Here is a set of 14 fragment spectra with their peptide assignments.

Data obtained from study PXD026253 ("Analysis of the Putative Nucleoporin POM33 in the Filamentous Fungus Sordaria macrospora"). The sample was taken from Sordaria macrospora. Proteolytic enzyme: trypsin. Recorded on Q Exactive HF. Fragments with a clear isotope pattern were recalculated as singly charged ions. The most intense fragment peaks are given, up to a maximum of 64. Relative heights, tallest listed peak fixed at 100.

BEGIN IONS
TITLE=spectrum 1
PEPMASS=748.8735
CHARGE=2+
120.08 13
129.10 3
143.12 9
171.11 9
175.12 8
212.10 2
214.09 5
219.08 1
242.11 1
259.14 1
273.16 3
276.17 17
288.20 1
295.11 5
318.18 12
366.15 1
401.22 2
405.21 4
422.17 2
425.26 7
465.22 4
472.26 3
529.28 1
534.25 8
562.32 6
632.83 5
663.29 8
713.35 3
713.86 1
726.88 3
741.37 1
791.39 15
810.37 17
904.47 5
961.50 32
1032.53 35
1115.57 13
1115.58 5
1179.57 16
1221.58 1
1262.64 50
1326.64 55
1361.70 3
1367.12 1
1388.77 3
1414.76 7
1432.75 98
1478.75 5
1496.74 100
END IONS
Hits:
#1 AVFM[Oxidation]AGLKEEETR | firm, 99%
Precursor error: -1.1 ppm; From protein: Transport protein USO1 (SMACR_09359, A0A8S8ZFR5); Precursor neutral mass: 1495.732 Da
Explained peaks:
120.08 → imm F
143.12 → a2+
171.11 → b2+
175.12 → y1+
219.08 → int M[Oxidation]A
259.14 → y2-NH3+
276.17 → y2+
295.11 → int FM[Oxidation]
318.18 → b3+
366.15 → int FM[Oxidation]A
401.22 → b4-CH4SO+
405.21 → y3+
465.22 → b4+
472.26 → b5-CH4SO+
534.25 → y4+
663.29 → y5+
791.39 → y6+
904.47 → y7+
961.50 → y8+
1032.53 → y9+
1115.57 → y10-CH4SO+
1179.57 → y10+
1221.58 → b11+
1262.64 → y11-CH4SO+
1326.64 → y11+
1361.70 → y12-CH4SO+
1496.74 → p+

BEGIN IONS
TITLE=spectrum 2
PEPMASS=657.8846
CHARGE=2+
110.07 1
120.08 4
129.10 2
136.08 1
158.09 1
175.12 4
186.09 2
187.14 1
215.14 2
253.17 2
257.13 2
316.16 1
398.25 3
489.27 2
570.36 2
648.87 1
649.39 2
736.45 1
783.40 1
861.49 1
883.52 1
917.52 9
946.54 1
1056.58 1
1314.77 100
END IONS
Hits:
#1 GALRPLQFVSAR | good, 90%
Precursor error: -1.6 ppm; From protein: 40S ribosomal protein S7 (SMACR_06672, A0A8S8ZP33); Precursor neutral mass: 1313.755 Da
Explained peaks:
120.08 → imm F
158.09 → y1-NH3+
175.12 → y1+
316.16 → y3-NH3+
398.25 → b4+
736.45 → b7+
883.52 → b8+
917.52 → y8+
1314.77 → p+

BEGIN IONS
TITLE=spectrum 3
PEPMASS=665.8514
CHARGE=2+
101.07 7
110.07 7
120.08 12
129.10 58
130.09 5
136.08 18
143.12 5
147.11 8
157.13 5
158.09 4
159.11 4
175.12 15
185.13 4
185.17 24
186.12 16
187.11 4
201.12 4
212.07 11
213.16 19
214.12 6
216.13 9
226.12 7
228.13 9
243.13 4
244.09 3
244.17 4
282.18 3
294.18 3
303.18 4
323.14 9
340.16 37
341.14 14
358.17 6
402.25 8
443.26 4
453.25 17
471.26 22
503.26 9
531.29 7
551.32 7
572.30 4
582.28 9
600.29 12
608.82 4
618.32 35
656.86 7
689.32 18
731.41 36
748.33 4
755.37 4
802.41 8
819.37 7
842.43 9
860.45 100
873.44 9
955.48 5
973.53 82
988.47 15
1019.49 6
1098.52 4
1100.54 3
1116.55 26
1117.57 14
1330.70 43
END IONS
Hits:
#1 VLVSLANDGM[Oxidation]APK | good, 90%
Precursor error: -6.0 ppm; From protein: Amino acid permease/ SLC12A domain-containing protein (SMACR_07889, A0A8S8ZE32); Precursor neutral mass: 1329.688 Da
Explained peaks:
129.10 → y1-H2O+
130.09 → y1-NH3+
147.11 → y1+
185.17 → a2+
213.16 → b2+
244.17 → y2+
656.86 → p-H2O++
748.33 → y7+
755.37 → y8-CH4SO+
819.37 → y8+
955.48 → y10-CH4SO+
1019.49 → y10+
1100.54 → y11-H2O+
1330.70 → p+

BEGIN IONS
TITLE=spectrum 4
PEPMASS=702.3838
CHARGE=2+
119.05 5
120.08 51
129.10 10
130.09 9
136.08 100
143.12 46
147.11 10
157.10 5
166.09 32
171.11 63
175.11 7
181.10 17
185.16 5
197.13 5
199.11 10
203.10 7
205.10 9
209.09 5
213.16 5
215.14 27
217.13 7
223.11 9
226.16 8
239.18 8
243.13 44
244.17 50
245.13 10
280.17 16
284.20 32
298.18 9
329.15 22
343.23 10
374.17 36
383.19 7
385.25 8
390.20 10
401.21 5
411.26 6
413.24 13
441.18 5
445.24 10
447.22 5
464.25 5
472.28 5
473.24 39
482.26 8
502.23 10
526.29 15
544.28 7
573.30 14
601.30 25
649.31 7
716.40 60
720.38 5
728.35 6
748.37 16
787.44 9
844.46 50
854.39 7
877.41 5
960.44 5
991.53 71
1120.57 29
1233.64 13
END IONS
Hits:
#1 AVLEFGAPFEVPK | firm, 99%
Precursor error: +2.4 ppm; From protein: Phospholipid/glycerol acyltransferase domain-containing protein (SMACR_07913, A0A8S8ZN72); Precursor neutral mass: 1402.753 Da
Explained peaks:
120.08 → imm F
129.10 → y1-H2O+
130.09 → y1-NH3+
143.12 → a2+
147.11 → y1+
171.11 → b2+
185.16 → int VL-CO
197.13 → int VP
205.10 → int FG
213.16 → int VL
215.14 → int LE-CO
217.13 → int PF-CO
226.16 → y2-H2O+
243.13 → int LE
244.17 → y2+
245.13 → int PF
284.20 → b3+
343.23 → y3+
374.17 → int PFE
385.25 → a4+
413.24 → b4+
447.22 → int LEFG
472.28 → y4+
473.24 → int PFEV
716.40 → y6+
787.44 → y7+
844.46 → y8+
991.53 → y9+
1120.57 → y10+
1233.64 → y11+

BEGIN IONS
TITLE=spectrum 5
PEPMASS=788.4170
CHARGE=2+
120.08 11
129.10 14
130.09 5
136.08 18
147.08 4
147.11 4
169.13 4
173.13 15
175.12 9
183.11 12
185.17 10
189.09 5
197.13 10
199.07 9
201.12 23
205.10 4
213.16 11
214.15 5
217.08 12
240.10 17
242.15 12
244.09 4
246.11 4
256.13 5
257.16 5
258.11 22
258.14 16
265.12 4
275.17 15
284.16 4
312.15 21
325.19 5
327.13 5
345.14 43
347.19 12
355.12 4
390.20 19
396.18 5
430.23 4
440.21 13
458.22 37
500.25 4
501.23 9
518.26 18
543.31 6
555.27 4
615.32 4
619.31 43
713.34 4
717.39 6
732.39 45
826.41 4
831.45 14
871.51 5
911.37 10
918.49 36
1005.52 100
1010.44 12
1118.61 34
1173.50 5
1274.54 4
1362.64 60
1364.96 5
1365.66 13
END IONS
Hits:
#1 ISEQISSVLTQDQK | firm, 99%
Precursor error: +2.7 ppm; From protein: glutamine--fructose-6-phosphate transaminase (isomerizing) (SMACR_00314, A0A8S9A5X9); Precursor neutral mass: 1574.819 Da
Explained peaks:
129.10 → y1-H2O+
130.09 → y1-NH3+
147.11 → y1+
173.13 → a2+
183.11 → b2-H2O+
185.17 → int VL-CO
189.09 → int SE-CO
199.07 → int SE-H2O
201.12 → b2+
213.16 → int VL
214.15 → int QI-CO
217.08 → int SE
240.10 → int EQ-H2O
242.15 → int QI
244.09 → int QD
257.16 → y2-H2O+
258.11 → int EQ
258.14 → y2-NH3+
275.17 → y2+
312.15 → b3-H2O+
327.13 → int SEQ-H2O
345.14 → int SEQ
390.20 → y3+
430.23 → a4+
440.21 → b4-H2O+
458.22 → b4+
500.25 → y4-H2O+
501.23 → y4-NH3+
518.26 → y4+
615.32 → y11-NH3++
619.31 → y5+
732.39 → y6+
831.45 → y7+
918.49 → y8+
1005.52 → y9+
1118.61 → y10+

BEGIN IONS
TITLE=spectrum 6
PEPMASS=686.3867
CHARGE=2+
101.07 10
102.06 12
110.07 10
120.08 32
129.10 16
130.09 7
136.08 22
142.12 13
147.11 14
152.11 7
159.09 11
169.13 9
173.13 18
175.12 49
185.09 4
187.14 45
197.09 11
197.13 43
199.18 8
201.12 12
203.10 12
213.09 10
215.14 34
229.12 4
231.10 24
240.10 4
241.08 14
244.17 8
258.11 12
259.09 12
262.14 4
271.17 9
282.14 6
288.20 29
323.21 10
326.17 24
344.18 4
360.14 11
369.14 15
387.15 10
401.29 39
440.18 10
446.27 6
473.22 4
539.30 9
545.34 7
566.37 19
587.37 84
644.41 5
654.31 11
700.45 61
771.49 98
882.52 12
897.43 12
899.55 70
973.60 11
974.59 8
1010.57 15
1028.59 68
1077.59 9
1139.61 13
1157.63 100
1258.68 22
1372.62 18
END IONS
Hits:
#1 LTEEQALWIIR | firm, 99%
Precursor error: +2.2 ppm; From protein: Serine/threonine-protein phosphatase (SMACR_02648, A0A8S9A841); Precursor neutral mass: 1370.759 Da
Explained peaks:
101.07 → imm Q
102.06 → imm E
159.09 → imm W
175.12 → y1+
187.14 → a2+
197.13 → b2-H2O+
203.10 → int TE-CO
213.09 → int TE-H2O
215.14 → b2+
231.10 → int TE
240.10 → int EQ-H2O
241.08 → int EE-H2O
258.11 → int EQ
259.09 → int EE
271.17 → y2-NH3+
288.20 → y2+
326.17 → b3-H2O+
344.18 → b3+
360.14 → int TEE
369.14 → int EEQ-H2O
387.15 → int EEQ
401.29 → y3+
473.22 → b4+
587.37 → y4+
654.31 → b6-H2O+
700.45 → y5+
771.49 → y6+
882.52 → y7-NH3+
899.55 → y7+
1028.59 → y8+
1157.63 → y9+
1258.68 → y10+

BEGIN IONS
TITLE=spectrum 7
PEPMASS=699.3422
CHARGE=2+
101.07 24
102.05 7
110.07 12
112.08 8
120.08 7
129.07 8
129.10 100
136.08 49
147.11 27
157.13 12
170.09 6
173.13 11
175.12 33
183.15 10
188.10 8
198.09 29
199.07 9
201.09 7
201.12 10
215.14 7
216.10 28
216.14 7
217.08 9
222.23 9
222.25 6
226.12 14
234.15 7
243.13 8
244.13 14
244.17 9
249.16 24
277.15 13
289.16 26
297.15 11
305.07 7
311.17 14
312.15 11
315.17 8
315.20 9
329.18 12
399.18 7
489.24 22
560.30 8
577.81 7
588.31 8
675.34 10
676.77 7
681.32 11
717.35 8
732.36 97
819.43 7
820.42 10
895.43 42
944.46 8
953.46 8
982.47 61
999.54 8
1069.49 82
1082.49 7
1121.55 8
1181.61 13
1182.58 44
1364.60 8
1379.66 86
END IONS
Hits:
#1 QSLSSYGSVAENR | good, 90%
Precursor error: +8.3 ppm; From protein: Reverse transcriptase domain-containing protein (SMACR_06591, A0A8S8ZYK5); Precursor neutral mass: 1396.670 Da
Explained peaks:
101.07 → a1+
102.05 → imm E
136.08 → imm Y
173.13 → int SL-CO
175.12 → y1+
188.10 → a2+
198.09 → b2-H2O+
199.07 → b2-NH3+
201.09 → int AE
201.12 → int SL
216.10 → b2+
226.12 → int GSV-H2O
244.13 → int GSV
289.16 → y2+
311.17 → b3-H2O+
312.15 → b3-NH3+
315.17 → int GSVA
329.18 → b3+
399.18 → b4-NH3+
489.24 → y4+
588.31 → y5+
675.34 → y6+
732.36 → y7+
895.43 → y8+
982.47 → y9+
1069.49 → y10+
1182.58 → y11+

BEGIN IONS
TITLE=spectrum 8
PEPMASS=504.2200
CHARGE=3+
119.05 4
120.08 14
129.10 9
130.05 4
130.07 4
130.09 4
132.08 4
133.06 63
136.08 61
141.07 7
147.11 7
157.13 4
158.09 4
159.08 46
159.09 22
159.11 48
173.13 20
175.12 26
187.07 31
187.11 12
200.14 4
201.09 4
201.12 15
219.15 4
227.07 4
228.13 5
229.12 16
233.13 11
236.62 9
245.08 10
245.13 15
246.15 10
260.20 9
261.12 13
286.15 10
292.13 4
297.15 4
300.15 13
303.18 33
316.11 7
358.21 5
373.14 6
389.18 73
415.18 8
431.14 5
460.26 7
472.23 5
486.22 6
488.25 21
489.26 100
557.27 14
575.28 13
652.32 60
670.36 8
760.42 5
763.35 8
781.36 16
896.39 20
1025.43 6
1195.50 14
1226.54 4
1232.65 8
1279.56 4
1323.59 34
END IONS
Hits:
#1 DALDAEDEYWQR | firm, 99%
Precursor error: +0.6 ppm; From protein: Amino acid permease/ SLC12A domain-containing protein (SMACR_09625, A0A8S8ZFP5); Precursor neutral mass: 1509.638 Da
Explained peaks:
136.08 → imm Y
158.09 → y1-NH3+
159.08 → a2+
159.09 → imm W
175.12 → y1+
187.07 → b2+
201.09 → int AE
201.12 → int LD-CO
227.07 → int ED-H2O
229.12 → int LD
236.62 → y3-NH3++
245.08 → int ED
245.13 → y3++
286.15 → y2-NH3+
300.15 → b3+
303.18 → y2+
316.11 → int DAE
415.18 → b4+
431.14 → int DAED
472.23 → y3-NH3+
486.22 → b5+
489.26 → y3+
652.32 → y4+
763.35 → y5-H2O+
781.36 → y5+
896.39 → y6+
1025.43 → y7+

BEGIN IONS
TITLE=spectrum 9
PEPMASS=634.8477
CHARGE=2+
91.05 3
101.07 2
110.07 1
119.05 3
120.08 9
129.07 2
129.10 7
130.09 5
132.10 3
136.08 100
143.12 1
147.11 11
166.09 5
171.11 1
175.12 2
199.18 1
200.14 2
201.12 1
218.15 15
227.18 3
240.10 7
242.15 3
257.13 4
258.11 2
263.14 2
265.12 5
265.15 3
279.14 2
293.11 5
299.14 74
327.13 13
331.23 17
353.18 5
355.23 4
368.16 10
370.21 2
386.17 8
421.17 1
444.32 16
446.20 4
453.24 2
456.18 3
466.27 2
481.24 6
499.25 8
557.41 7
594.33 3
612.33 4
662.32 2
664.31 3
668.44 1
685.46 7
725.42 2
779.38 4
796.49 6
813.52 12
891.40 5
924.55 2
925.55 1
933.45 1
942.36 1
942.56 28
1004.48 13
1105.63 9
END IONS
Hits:
#1 YYEQQIILAK | firm, 99%
Precursor error: -0.3 ppm; From protein: PCI domain-containing protein (SMACR_04308, A0A8S9A2G9); Precursor neutral mass: 1267.681 Da
Explained peaks:
101.07 → imm Q
129.10 → y1-H2O+
130.09 → y1-NH3+
136.08 → imm Y
147.11 → y1+
199.18 → int II-CO
200.14 → y2-H2O+
201.12 → y2-NH3+
218.15 → y2+
227.18 → int II
240.10 → int EQ-H2O
242.15 → int QI
257.13 → int QQ
258.11 → int EQ
265.12 → int YE-CO
293.11 → int YE
299.14 → a2+
327.13 → b2+
331.23 → y3+
355.23 → int QII
368.16 → int EQQ-H2O
370.21 → int QQI
386.17 → int EQQ
421.17 → int YEQ
444.32 → y4+
456.18 → b3+
499.25 → int EQQI
557.41 → y5+
668.44 → y6-NH3+
685.46 → y6+
796.49 → y7-NH3+
813.52 → y7+
924.55 → y8-H2O+
925.55 → y8-NH3+
942.56 → y8+
1105.63 → y9+

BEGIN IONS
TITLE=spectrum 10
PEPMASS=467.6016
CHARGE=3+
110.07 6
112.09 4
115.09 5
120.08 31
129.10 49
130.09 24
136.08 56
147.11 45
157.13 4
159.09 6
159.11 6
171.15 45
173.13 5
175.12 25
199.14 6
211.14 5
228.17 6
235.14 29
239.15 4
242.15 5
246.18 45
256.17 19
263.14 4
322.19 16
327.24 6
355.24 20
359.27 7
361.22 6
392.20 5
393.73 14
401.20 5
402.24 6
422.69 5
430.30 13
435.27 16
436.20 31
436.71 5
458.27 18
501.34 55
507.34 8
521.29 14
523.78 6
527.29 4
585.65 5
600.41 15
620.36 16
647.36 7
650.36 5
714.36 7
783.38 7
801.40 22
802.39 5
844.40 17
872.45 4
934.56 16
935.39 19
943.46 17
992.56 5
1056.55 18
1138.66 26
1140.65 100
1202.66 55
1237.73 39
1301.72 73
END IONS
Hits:
#1 VVRPM[Oxidation]DSVAAIVK | firm, 99%
Precursor error: -2.0 ppm; From protein: Uncharacterized protein (SMACR_01267, A0A8S9A063); Precursor neutral mass: 1399.783 Da
Explained peaks:
112.09 → imm R-NH3
129.10 → y1-H2O+
130.09 → y1-NH3+
147.11 → y1+
171.15 → a2+
199.14 → b2+
228.17 → y2-H2O+
242.15 → int VAA
246.18 → y2+
256.17 → int AAI
355.24 → b3+
359.27 → y3+
392.20 → b7-H2O++
401.20 → b7++
430.30 → y4+
435.27 → b4-NH3+
501.34 → y5+
523.78 → y10++
600.41 → y6+
650.36 → b6-CH4SO+
714.36 → b6+
783.38 → b7-H2O+
801.40 → b7+
1138.66 → y11-CH4SO+
1202.66 → y11+
1237.73 → y12-CH4SO+
1301.72 → y12+

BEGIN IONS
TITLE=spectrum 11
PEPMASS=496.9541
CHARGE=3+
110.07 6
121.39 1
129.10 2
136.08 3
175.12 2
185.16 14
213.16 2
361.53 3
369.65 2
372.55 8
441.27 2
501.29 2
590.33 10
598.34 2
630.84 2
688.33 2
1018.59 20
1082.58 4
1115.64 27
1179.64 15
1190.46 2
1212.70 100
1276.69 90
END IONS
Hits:
#1 LVPPHM[Oxidation]RPVLASR | good, 90%
Precursor error: +0.7 ppm; From protein: Protein kinase domain-containing protein (SMACR_04408, A0A8S8ZN98); Precursor neutral mass: 1487.840 Da
Explained peaks:
110.07 → imm H
175.12 → y1+
185.16 → a2+
213.16 → b2+
590.33 → y10++
1018.59 → y9-CH4SO+
1082.58 → y9+
1115.64 → y10-CH4SO+
1179.64 → y10+
1212.70 → y11-CH4SO+
1276.69 → y11+

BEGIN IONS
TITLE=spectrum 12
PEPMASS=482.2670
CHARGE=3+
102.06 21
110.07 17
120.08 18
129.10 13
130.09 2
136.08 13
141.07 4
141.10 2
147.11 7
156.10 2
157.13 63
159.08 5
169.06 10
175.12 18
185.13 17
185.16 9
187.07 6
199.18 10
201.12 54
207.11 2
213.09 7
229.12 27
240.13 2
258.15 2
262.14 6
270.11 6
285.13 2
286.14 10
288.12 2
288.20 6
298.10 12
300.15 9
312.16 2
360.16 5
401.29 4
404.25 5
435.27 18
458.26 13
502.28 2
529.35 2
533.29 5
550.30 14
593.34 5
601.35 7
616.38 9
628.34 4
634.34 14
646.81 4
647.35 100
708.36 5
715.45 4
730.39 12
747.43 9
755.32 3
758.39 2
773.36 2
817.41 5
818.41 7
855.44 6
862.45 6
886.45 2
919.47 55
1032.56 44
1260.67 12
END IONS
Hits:
#1 AIDILGDITEKEK | firm, 99%
Precursor error: -2.0 ppm; From protein: Malate dehydrogenase (SMACR_07106, A0A8S8ZPP0); Precursor neutral mass: 1443.779 Da
Explained peaks:
102.06 → imm E
129.10 → y1-H2O+
130.09 → y1-NH3+
147.11 → y1+
157.13 → a2+
185.13 → b2+
258.15 → y2-H2O+
286.14 → int LGD
300.15 → b3+
404.25 → y3+
533.29 → y4+
634.34 → y5+
730.39 → y6-NH3+
747.43 → y6+
862.45 → y7+
919.47 → y8+
1032.56 → y9+
1260.67 → y11+

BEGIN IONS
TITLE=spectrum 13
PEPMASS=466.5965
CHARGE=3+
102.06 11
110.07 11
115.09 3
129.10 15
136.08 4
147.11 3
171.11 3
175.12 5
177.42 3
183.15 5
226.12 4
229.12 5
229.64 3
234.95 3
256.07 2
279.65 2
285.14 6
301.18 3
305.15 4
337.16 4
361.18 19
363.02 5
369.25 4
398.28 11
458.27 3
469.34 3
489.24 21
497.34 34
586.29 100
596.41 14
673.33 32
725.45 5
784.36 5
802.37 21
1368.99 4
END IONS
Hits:
#1 KVVAVVESPQGER | firm, 99%
Precursor error: +0.2 ppm; From protein: Plasma membrane ATPase (SMACR_02399, A0A8S8ZI81); Precursor neutral mass: 1396.768 Da
Explained peaks:
102.06 → imm E
171.11 → int VA
175.12 → y1+
226.12 → int PQ
229.12 → int VE
285.14 → y5-NH3++
337.16 → y6++
361.18 → y3+
369.25 → int VVAV
398.28 → b4+
489.24 → y4+
497.34 → b5+
586.29 → y5+
596.41 → b6+
673.33 → y6+
725.45 → b7+
784.36 → y7-H2O+
802.37 → y7+

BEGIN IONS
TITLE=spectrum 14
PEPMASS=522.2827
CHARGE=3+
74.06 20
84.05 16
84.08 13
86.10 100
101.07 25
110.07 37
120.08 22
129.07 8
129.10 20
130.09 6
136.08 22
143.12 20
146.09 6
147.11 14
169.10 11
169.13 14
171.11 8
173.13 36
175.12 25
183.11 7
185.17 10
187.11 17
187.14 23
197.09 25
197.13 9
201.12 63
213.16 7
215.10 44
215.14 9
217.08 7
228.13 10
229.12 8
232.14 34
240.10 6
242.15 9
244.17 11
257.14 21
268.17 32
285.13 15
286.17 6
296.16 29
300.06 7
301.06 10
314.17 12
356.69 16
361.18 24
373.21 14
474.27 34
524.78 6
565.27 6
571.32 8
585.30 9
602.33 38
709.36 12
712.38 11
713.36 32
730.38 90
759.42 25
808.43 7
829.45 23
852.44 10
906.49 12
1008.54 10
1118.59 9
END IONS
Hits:
#1 VDTLQSLVAEHQPK | good, 90%
Precursor error: +0.4 ppm; From protein: Transport protein USO1 (SMACR_09359, A0A8S8ZFR5); Precursor neutral mass: 1563.826 Da
Explained peaks:
74.06 → y1++
84.05 → imm E-H2O
84.08 → imm K-NH3
86.10 → imm L/I
101.07 → imm Q
110.07 → imm H
129.10 → y1-H2O+
130.09 → y1-NH3+
147.11 → y1+
187.11 → a2+
197.09 → b2-H2O+
215.10 → b2+
244.17 → y2+
709.36 → y6+
808.43 → y7+
1008.54 → y9+
1118.59 → y10-H2O+